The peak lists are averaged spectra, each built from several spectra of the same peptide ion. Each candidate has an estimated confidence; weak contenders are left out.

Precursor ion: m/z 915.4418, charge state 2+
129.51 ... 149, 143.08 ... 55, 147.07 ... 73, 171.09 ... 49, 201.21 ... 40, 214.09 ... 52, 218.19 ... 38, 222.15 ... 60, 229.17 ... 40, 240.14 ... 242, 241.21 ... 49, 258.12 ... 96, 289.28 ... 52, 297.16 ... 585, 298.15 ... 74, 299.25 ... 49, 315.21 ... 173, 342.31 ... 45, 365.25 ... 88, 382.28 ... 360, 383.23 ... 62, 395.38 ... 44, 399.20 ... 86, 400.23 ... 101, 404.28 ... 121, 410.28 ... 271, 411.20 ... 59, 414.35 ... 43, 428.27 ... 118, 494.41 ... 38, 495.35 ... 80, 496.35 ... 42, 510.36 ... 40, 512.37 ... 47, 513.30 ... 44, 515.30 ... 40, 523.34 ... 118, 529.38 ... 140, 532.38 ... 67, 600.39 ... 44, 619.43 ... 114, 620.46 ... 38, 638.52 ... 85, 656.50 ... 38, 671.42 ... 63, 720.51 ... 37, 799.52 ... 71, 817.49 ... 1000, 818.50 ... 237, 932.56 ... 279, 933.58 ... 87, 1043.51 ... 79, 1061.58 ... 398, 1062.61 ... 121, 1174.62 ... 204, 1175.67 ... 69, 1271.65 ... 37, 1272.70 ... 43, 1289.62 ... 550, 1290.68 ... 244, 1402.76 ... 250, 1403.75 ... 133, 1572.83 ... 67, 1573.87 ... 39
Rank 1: EQGLIDIEDPTSQDAAK
Confidence: 99%
Modified residues: none
Elemental formula: C76H124N20O32
Calculated mass: 1828.8691 Da
Share of listed intensity explained: 77%
Cleavages seen: 15 of 16
Stretches of unproven order: E1-Q2
Labelled peaks: {"147.07": "y1", "201.21": "y2-NH3", "218.19": "y2", "240.14": "b2-H2O", "258.12": "b2", "289.28": "y3", "297.16": "b3-H2O", "315.21": "b3", "400.23": "a4 or y8-H2O++", "404.28": "y4", "410.28": "b4-H2O", "428.27": "b4", "515.30": "y5-NH3", "523.34": "b5-H2O", "532.38": "y5", "619.43": "y6", "620.46": "y6 isotope", "638.52": "b6-H2O", "656.50": "b6", "720.51": "y7", "799.52": "y8-H2O", "817.49": "y8", "818.50": "y8 isotope", "932.56": "y9", "933.58": "y9 isotope", "1043.51": "y10-H2O", "1061.58": "y10", "1062.61": "y10 isotope", "1174.62": "y11", "1175.67": "y11 isotope", "1271.65": "y12-H2O", "1272.70": "y12-NH3", "1289.62": "y12", "1290.68": "y12 isotope", "1402.76": "y13", "1403.75": "y13 isotope", "1572.83": "y15", "1573.87": "y15 isotope"}

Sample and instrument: Taxon: Zea mays. Fragmentation method: HCD. MS2 resolution: low (0.5 m/z tolerance).